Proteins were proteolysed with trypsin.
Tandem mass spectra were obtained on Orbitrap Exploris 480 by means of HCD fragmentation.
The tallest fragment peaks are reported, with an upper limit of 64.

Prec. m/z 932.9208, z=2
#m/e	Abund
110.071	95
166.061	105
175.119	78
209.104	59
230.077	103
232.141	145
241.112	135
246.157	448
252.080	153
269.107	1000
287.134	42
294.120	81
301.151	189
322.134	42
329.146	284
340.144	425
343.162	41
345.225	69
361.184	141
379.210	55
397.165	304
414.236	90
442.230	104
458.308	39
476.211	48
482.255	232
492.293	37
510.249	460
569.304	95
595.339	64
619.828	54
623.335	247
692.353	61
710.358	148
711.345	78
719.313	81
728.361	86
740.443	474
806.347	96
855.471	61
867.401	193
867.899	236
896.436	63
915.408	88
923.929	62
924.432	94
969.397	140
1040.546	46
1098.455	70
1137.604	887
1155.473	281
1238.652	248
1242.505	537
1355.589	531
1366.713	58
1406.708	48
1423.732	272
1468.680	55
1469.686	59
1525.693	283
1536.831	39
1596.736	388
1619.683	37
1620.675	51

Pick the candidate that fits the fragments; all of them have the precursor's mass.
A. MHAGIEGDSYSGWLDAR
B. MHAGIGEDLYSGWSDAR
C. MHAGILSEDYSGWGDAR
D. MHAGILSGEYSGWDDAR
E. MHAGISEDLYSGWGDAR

(D)
The matched b and y ions number 13 for A, 14 for B, 17 for C, 21 for D and 13 for E.

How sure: 99%
Ions assigned:
mz,ion
175.119,y1
246.157,y2
361.184,y3
476.211,y4
719.313,y6
806.347,y7
1098.455,y9
1155.473,y10
1242.505,y11
1355.589,y12
1468.680,y13
1525.693,y14
1596.736,y15
867.401,y16²⁺
269.107,b2
340.144,b3
397.165,b4
510.249,b5
623.335,b6
896.436,b9
1619.683,b15
322.134,b3-H2O
692.353,b7-H2O
241.112,a2
482.255,a5
595.339,a6
209.104,int. HA
379.210,int. HAGI
110.071,imm. H
867.899,y16²⁺+i
1469.686,y13+i
1620.675,b15+i